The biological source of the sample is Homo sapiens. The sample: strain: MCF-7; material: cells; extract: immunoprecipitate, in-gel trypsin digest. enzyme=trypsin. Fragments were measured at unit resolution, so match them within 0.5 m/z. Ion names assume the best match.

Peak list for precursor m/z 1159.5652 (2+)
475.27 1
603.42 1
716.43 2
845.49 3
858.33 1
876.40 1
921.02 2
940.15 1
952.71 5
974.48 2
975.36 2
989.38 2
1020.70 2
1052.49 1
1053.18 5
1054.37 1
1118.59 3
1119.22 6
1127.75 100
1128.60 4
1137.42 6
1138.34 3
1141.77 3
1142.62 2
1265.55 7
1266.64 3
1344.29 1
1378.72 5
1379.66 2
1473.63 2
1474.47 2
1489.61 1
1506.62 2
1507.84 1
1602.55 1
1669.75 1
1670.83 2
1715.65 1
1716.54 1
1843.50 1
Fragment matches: 475.27: y5, 716.43: y7 +LQ, 845.49: y8 +E, 974.48: y9 +E, 1137.42: y10 +Y, 1265.55: y11 +K, 1378.72: y12 +I, 952.71: y16++, 1473.63: b12, 1138.34: y10 isotope, 1266.64: y11 isotope, 1379.66: y12 isotope
Proposed peptide: AE[Methyl]AESM[Oxidation]YQIKYEELQSLAGK, 0.80 / AEAE[Methyl]SM[Oxidation]YQIKYEELQSLAGK, 0.10
Source protein: Keratin, type II cytoskeletal 8 (KRT8, P05787)